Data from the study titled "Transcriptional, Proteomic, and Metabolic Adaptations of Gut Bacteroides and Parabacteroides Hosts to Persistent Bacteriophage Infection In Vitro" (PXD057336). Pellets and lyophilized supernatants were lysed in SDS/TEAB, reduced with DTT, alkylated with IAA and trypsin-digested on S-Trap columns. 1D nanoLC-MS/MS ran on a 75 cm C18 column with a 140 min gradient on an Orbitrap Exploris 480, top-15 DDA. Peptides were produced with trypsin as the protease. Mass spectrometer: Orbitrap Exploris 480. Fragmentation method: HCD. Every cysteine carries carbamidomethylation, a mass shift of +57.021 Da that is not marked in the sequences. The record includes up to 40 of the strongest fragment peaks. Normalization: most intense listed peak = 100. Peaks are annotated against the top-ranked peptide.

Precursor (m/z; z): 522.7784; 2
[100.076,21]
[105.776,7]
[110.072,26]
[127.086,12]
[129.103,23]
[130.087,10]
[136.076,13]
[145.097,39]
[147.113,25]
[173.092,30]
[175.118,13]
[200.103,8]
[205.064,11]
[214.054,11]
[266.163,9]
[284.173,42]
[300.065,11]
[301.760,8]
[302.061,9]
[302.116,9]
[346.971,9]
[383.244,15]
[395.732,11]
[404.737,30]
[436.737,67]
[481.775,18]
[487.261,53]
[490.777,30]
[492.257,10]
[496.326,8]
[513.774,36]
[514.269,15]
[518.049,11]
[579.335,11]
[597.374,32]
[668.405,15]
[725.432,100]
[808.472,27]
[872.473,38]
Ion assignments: 147.11 y1, 284.17 y2, 383.24 y3, 496.33 y4, 597.37 y5, 668.41 y6, 725.43 y7, 872.47 y8, 436.74 y8^2+, 487.26 y9^2+, 173.09 b2, 129.10 y1-H2O, 130.09 y1-NH3, 266.16 y2-H2O, 808.47 y8-CH4SO, 404.74 y8-CH4SO^2+, 302.12 b3-H2O, 145.10 a2, 513.77 precursor-H2O^2+, 514.27 precursor-NH3^2+, 205.06 int. M(+15.99)G, 110.07 immonium H
Shortlist:
* ATM(+15.99)GATIVHK - 99%
Calculated mass: 1043.5434 Da
Share of listed intensity explained: 76%
Protein: UDP-3-O-acylglucosamine N-acyltransferase (lpxD, A0A414LBL6)
Residues: 219-228